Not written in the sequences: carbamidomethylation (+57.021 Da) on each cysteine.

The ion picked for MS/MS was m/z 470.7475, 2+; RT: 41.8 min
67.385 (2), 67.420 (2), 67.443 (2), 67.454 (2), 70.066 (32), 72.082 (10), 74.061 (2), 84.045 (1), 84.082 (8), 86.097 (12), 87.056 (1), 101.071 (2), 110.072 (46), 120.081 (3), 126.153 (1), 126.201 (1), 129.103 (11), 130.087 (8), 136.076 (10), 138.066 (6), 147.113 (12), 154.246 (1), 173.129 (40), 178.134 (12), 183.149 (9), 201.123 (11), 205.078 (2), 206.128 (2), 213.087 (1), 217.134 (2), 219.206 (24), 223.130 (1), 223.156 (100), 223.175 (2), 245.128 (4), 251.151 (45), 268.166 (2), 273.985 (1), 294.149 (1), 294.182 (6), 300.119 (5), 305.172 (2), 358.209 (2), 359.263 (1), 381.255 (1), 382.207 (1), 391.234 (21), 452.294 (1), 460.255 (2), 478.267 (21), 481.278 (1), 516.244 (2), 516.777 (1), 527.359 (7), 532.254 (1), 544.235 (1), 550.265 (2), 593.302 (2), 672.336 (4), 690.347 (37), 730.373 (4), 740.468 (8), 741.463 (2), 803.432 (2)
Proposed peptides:
* HIPDSPFK (prob. 0.99)
PTMs: none; Theoretical neutral mass: 939.4814 Da; Precursor mass error: -1.0 ppm; Intensity explained: 67%; Bond coverage: 6 of 7; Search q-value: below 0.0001
Ion assignments: immonium P at 70.066 | immonium K-NH3 at 84.082 | immonium L/I at 86.097 | immonium H at 110.072 | immonium F at 120.081 | y1-H2O at 129.103 | y1-NH3 at 130.087 | y1 at 147.113 | int PD at 213.087 | int PF-CO at 217.134 | a2 at 223.156 | int PF at 245.128 | b2 at 251.151 | y2 at 294.182 | int PDS at 300.119 | y3 at 391.234 | y4-H2O at 460.255 | y4 at 478.267 | b5-H2O at 532.254 | b5 at 550.265 | y6-H2O at 672.336 | y6 at 690.347 | y7 at 803.432

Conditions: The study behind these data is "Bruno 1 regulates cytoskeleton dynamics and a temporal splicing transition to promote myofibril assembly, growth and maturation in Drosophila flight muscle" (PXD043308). Taxonomy: Drosophila melanogaster. Recorded for this sample: material: flight muscle. Digestion of the proteins employed trypsin. These are HCD spectra acquired on Q Exactive HF.